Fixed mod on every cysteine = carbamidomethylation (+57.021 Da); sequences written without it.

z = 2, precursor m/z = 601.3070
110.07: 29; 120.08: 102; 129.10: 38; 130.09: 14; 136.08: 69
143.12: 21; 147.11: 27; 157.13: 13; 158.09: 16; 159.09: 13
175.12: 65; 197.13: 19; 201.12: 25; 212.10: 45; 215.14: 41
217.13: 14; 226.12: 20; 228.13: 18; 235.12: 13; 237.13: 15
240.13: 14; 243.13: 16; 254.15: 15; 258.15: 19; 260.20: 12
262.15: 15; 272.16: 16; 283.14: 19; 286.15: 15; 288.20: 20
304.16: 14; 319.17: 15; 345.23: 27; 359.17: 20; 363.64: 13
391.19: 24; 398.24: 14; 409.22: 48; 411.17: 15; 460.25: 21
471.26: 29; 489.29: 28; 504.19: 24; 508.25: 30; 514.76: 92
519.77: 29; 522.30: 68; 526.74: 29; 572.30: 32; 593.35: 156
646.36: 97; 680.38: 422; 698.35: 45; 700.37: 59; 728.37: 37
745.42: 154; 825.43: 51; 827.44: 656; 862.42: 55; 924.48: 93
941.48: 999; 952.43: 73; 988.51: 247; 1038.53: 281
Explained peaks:
mz,ion
941.48,y8
827.44,y7
680.38,y6
1038.53,y9
593.35,y5
120.08,imm. F
136.08,imm. Y
522.30,y4
175.12,y1
409.22,y3
212.10,PN internal
519.77,y9^2
272.16,SAL internal
158.09,y1-17
262.15,y2
254.15,SAL-18 internal
Top candidate: YPNFSALFSR [99%]
Molecular formula: C57H80N14O15
Monoisotopic mass: 1200.5928 Da
Precursor mass error: +5.6 ppm
Bond coverage: 9 of 9
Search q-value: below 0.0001
Protein match: Transmembrane protein (BN1205_107970, A0A0F7V823)
Position in protein: 422-431
Species: Toxoplasma gondii
Stretches of unproven order: none

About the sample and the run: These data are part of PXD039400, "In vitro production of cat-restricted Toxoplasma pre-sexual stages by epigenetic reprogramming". The study covers Homo sapiens and Toxoplasma gondii RH. Experimental condition: strain: RH AP2XII-1 mAID / AP2XI-2 mAID; material: infected human foreskin fibroblast cells; genotype: AP2XII-1 and AP2XI-2 conditional double knockdown (auxin-inducible degron); treatment: indole-3-acetic acid (AP2 depletion); time: 48 h; medium: DMEM with 10% fetal bovine serum. Enzyme: trypsin. Note that the instrument was Q Exactive HF.